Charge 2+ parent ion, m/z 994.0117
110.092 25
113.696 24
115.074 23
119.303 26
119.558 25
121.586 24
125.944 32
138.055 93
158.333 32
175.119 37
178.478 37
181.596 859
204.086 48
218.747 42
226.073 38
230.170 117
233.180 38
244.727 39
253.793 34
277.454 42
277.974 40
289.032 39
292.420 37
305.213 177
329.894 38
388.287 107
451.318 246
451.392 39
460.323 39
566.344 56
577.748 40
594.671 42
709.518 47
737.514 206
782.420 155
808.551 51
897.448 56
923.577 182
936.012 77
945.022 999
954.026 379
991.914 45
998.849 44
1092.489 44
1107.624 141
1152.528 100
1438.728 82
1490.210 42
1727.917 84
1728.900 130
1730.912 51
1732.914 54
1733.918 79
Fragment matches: 305.213 [tag ion], 451.318 [y_1], 566.344 [y_2], 709.518 [a_1], 737.514 [b_1], 782.420 [y_4], 808.551 [b_2], 897.448 [y_5], 923.577 [b_3], 945.022 [p-H3PO4 2+], 1107.624 [b_5-H3PO4], 1152.528 [y_8-H3PO4], 1438.728 [b_8-H3PO4]
Match: [TMTpro]-K[TMTpro]ADS[Phospho]DSEDK[TMTpro] (prob. 0.99)
Monoisotopic mass: 1986.0129 Da
Mass error: -2.0 ppm
Matched intensity: 45%
Precursor neutral mass: 1986.009 Da
Residues whose order the peaks leave open: S6-E7

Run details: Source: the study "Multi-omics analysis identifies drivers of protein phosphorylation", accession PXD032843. Material from Mus musculus was analysed. Sample conditions: strain: Collaborative Cross strains (mixed in multiplex); material: heart; treatment: fasted 6 hours; extract: Fe-NTA phosphopeptide enrichment; multiplexed samples: male and female mice of 58 Collaborative Cross strains plus pooled reference. Proteins were proteolysed with trypsin. The peptide ions were fragmented by HCD.